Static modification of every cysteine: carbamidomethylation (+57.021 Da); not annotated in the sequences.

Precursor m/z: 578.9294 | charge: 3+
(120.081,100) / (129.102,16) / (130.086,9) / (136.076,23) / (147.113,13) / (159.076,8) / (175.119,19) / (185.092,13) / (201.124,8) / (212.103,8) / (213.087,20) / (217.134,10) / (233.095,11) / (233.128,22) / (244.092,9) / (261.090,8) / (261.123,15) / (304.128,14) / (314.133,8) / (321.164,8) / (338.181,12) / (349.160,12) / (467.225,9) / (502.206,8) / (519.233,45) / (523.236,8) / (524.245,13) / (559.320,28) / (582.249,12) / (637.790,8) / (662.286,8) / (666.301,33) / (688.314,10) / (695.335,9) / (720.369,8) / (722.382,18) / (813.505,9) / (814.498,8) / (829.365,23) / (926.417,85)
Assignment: FPDTPNHPYFPSCR (confidence 0.99)
Modified residues: only the fixed ones
Theoretical neutral mass: 1733.7620 Da
Share of listed intensity explained: 67%
Bond coverage: 7 of 13
Order not fixed by the main ion series: F1-D3, P5-H7, P11-C13
Ions assigned: 175.12 y1; 519.23 y4; 666.30 y5; 829.37 y6; 926.42 y7; 637.79 y10^2; 688.31 y11^2; 502.21 y4-NH3; 523.24 y8-H2O^2; 217.13 a2; 185.09 internal-PS; 212.10 internal-PN; 213.09 internal-PD; 233.13 internal-PY-CO; 261.12 internal-PY; 314.13 internal-PDT; 349.16 internal-PNH; 662.29 internal-PDTPNH; 120.08 immonium F; 136.08 immonium Y

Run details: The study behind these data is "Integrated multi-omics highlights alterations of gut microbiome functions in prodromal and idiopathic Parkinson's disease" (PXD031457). The sample: organism: human gut metagenome; material: feces. The proteins underwent trypsin digestion. The peptides were measured on Q Exactive HF.